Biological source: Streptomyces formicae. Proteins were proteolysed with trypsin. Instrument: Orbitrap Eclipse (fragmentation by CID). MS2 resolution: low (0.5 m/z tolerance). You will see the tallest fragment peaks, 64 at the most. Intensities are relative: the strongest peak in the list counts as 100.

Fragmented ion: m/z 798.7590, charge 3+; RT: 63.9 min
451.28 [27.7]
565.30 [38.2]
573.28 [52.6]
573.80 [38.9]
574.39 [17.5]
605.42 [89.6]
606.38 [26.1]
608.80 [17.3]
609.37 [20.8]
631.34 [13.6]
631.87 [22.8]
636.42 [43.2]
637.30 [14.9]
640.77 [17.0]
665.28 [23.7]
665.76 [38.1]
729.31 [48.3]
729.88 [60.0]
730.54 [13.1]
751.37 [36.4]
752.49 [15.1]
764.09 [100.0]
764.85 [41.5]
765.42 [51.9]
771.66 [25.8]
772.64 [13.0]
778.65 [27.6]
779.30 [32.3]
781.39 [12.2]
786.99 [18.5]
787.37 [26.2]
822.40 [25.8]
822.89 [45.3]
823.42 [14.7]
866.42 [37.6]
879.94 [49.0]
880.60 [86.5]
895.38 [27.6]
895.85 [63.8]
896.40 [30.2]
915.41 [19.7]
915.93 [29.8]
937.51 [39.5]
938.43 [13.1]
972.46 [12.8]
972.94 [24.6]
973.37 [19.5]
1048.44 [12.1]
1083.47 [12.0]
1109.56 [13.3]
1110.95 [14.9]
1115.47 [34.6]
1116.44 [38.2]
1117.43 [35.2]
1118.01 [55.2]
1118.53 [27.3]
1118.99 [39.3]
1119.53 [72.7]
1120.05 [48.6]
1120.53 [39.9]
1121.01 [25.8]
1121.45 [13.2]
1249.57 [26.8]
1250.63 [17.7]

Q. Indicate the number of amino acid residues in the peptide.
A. It contains 16 residues.

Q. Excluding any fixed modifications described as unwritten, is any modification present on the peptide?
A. Yes (a TMTpro tag on the N-terminus and a TMTpro tag on K16).

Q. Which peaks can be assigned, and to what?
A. y1 +K(tmtpro) (451.28), y2 +N (565.30), y3 +A (636.42), y4 +D (751.37), y5 +D (866.42), y6 +A (937.51), y9 +ALQ (1249.57), b7²⁺ (573.28), b8²⁺ +A (608.80), b9²⁺ +L (665.76), b10²⁺ +Q (729.88), b12²⁺ +AD (822.89), b13²⁺ +D (879.94), b14²⁺ +A (915.93), b15²⁺ +N (972.94), y3 iso1 (637.30), y4 iso1 (752.49), y6 iso1 (938.43), y9 iso1 (1250.63)

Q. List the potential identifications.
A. (tmtpro)-ARPSWQDALQADDANK(tmtpro) (99%)

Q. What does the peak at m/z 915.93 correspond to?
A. m/z 915.93: b14²⁺, the first 14 residues (ARPSWQDALQADDA), charge 2+.